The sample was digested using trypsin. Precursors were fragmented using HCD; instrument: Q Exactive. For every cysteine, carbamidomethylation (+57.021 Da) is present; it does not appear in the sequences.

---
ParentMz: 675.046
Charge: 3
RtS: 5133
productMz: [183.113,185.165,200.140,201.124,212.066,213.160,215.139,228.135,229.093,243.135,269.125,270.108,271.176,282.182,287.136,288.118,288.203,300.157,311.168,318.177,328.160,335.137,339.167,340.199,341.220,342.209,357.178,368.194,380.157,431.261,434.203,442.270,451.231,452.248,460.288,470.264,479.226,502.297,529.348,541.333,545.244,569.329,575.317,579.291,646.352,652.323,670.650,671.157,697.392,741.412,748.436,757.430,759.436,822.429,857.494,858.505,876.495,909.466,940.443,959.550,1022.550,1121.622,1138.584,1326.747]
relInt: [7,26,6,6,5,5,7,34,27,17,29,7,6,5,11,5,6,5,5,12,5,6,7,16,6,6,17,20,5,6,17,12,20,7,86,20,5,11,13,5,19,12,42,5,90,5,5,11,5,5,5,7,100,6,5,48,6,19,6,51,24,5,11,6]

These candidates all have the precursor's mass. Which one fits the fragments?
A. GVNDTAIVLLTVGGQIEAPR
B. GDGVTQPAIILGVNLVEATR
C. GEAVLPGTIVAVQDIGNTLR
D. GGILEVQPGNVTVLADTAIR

The answer is D.

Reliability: 99%
Peak annotations:
288.203  y2
460.288  y4
575.317  y5
646.352  y6
759.436  y7
858.505  y8
959.550  y9
1326.747  y13
228.135  b3
341.220  b4
470.264  b5
569.329  b6
697.392  b7
271.176  y2-NH3
452.248  b5-H2O
200.140  a3
442.270  a5
541.333  a6
183.113  VT-H2O internal
185.165  VL-CO internal
201.124  VT internal
213.160  VL internal
215.139  LE-CO internal
243.135  LE internal
269.125  PGN internal
270.108  ADT-H2O internal
288.118  ADT internal
300.157  LAD internal
339.167  EVQ-H2O internal
357.178  EVQ internal
368.194  PGNV internal